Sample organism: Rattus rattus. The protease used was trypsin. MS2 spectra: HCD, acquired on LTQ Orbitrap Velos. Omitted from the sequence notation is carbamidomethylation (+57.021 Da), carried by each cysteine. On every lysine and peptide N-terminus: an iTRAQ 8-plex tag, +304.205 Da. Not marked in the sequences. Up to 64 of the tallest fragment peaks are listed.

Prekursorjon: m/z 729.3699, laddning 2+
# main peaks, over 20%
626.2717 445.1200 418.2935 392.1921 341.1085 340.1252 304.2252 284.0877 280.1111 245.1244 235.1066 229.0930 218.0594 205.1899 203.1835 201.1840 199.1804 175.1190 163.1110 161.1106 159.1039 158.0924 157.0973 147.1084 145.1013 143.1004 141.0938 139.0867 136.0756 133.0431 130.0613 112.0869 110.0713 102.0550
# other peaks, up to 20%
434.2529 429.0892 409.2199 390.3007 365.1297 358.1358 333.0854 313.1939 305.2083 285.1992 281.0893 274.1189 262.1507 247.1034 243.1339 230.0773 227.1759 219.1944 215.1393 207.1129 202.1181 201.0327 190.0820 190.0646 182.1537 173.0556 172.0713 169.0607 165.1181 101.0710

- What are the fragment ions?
  y1 +R at 175.1190; y2 +S at 262.1507; y3 +F at 409.2199; y5 +GC at 626.2717; b1 +L at 418.2935; y1-NH3 at 158.0924; y2-NH3 at 245.1244; y3-NH3 at 392.1921; a1 at 390.3007; internal-GDG at 230.0773; internal-DGC at 333.0854; internal-GCF at 365.1297; immonium E at 102.0550; immonium R-NH3 at 112.0869; immonium C(cam) at 133.0431; tag ion at 305.2083

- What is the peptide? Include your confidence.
  1. LLEGDGCFSR: 0.99

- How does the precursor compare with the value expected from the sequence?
  By calculation the m/z is 729.3716, which means an error of -2.4 ppm.